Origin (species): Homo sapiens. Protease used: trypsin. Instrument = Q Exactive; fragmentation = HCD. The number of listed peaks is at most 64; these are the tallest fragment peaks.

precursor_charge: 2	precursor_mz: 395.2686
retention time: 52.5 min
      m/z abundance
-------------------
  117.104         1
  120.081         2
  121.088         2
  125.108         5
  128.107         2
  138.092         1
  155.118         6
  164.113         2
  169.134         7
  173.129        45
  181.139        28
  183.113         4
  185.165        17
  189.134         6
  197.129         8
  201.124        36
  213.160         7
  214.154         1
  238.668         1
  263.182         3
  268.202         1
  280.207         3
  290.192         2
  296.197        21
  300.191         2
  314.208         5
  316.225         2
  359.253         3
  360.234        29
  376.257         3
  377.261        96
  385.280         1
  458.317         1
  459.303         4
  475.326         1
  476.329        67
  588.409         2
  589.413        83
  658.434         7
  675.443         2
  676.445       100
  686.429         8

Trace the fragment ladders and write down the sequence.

The precursor appears at m/z 395.2686 with charge 2+; its neutral mass is 788.523 Da.

y series, reading in from the C-terminus, initial value water plus a proton (19.018):
y1 181.139: +162.121 = R(+6.02)
y2 280.207: +99.068 = V
y3 377.261: +97.054 = P
y4 476.329: +99.068 = V
y5 589.413: +113.084 = L/I
y6 676.445: +87.032 = S
Intact peptide (MH+) less the final y ion: 113.08 = L/I

We read the b series from the N-terminus, starting from a proton (1.007):
b2 201.124: +200.117 = a gap (could be L/I + S, or T + V, in either order)
b3 314.208: +113.084 = L/I

With a calculated mass of 788.522 Da, LSIVPVR[Label:13C(6)] is the matched peptide. The ladders do not distinguish L from I.

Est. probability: 99%
Interpreted peaks: 164.113 -> y1-NH3 | 169.134 -> int. VP-CO | 173.129 -> a2 | 181.139 -> y1 | 183.113 -> b2-H2O | 185.165 -> int. IV-CO | 197.129 -> int. VP | 201.124 -> b2 | 213.160 -> int. IV | 238.668 -> y4(2+) | 263.182 -> y2-NH3 | 280.207 -> y2 | 296.197 -> b3-H2O | 300.191 -> int. SIV | 314.208 -> b3 | 359.253 -> y3-H2O | 360.234 -> y3-NH3 | 377.261 -> y3 | 458.317 -> y4-H2O | 459.303 -> y4-NH3 | 476.329 -> y4 | 589.413 -> y5 | 658.434 -> y6-H2O | 676.445 -> y6